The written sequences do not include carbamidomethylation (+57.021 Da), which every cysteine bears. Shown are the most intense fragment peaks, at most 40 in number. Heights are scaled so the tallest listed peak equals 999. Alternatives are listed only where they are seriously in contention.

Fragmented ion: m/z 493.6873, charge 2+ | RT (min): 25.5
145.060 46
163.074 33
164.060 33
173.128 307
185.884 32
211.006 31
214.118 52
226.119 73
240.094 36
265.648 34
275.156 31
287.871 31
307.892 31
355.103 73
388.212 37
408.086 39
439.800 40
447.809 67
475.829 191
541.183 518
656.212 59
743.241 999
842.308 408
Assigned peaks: no assignments
Top candidate: unassigned
Measured neutral mass: 985.360 Da

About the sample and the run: Source species: Mus musculus. Recorded for this sample: strain: HEK293T (expression host); material: purified recombinant ADAMTSL2-Myc-6xHis protein. For digestion, chymotrypsin was used. Acquired on Q Exactive with HCD.